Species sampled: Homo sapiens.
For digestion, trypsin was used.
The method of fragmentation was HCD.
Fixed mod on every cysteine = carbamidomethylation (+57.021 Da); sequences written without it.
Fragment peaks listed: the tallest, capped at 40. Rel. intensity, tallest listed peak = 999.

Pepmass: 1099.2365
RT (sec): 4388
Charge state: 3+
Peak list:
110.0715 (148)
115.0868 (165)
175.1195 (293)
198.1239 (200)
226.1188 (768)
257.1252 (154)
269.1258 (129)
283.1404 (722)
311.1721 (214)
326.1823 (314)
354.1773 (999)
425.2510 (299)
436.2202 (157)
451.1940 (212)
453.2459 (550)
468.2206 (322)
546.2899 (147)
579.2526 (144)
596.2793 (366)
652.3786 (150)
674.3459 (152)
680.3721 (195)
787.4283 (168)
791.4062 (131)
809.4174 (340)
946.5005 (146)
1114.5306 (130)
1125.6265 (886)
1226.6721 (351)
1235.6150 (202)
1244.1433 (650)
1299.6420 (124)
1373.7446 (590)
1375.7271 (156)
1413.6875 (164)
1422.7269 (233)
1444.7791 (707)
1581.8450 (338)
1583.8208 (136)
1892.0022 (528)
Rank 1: PQGAVGGLEPGNAQQPNVHAFTPLQLQELER (prob. 99%)
PTMs: none
Elemental formula: C144H227N43O46
Monoisotopic mass: 3294.6745 Da
Share of listed intensity explained: 89%
Species: Homo sapiens
Order taken from the database: P1-Q2, G6-L8, P10-Q15, P16-V18, P23-Q25, E28-E30
Fragment ions: y1 at 175.1195; y4 at 546.2899; y5 at 674.3459; y6 at 787.4283; y9 at 1125.6265; y10 at 1226.6721; y11 at 1373.7446; y12 at 1444.7791; y13 at 1581.8450; y16 at 1892.0022; y16^2 at 946.5005; y22^2 at 1244.1433; b2 at 226.1188; b3 at 283.1404; b4 at 354.1773; b5 at 453.2459; b8 at 680.3721; b9 at 809.4174; y22-17^2 at 1235.6150; b5-17 at 436.2202; b9-18 at 791.4062; a2 at 198.1239; a4 at 326.1823; a5 at 425.2510; a8 at 652.3786; internal-QQ at 257.1252; internal-PGN at 269.1258; internal-PNV at 311.1721; internal-QQPN at 468.2206; internal-PGNAQQ at 596.2793; immonium H at 110.0715